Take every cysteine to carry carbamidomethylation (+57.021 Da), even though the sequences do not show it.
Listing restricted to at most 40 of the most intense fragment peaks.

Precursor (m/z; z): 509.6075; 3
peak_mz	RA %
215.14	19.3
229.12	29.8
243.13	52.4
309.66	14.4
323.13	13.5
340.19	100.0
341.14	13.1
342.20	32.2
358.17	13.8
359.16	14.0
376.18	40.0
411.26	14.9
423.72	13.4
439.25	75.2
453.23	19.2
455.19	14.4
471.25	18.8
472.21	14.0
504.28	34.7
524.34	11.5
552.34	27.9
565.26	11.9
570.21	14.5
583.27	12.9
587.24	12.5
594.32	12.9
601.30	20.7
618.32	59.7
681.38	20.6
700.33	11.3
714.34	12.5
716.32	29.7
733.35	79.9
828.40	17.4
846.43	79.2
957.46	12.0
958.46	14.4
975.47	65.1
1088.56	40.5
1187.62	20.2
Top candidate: PIEVLELDNKNDK, probability 99%
Calculated mass: 1525.7988 Da | Error: +1.2 ppm | Explained intensity: 86% | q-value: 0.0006 | Residues the ladder does not order: P1-E3, N11-K13
Fragment matches: {"y3 +NDK": 376.18, "y4 +K": 504.28, "y5 +N": 618.32, "y5^2": 309.66, "y6 +D": 733.35, "y7 +L": 846.43, "y7^2": 423.72, "y8 +E": 975.47, "y9 +L": 1088.56, "y10 +V": 1187.62, "y10^2": 594.32, "b3 +PIE": 340.19, "b4 +V": 439.25, "b5 +L": 552.34, "b6 +E": 681.38, "y3-H2O": 358.17, "y3-NH3": 359.16, "y5-NH3": 601.30, "y6-NH3": 716.32, "y8-H2O": 957.46, "a4": 411.26, "a5": 524.34, "internal IE-CO": 215.14, "internal EV": 229.12, "internal IE": 243.13, "internal IEV": 342.20, "internal EVLE": 471.25, "internal DNKN": 472.21, "y8-H2O+i": 958.46}

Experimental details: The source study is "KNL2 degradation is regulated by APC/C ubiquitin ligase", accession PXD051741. The sample derives from Arabidopsis thaliana. Conditions of this sample: extract: IgG bead affinity purification, in-gel tryptic digest. Digestion was done with trypsin. Mass spectrometer used: maXis.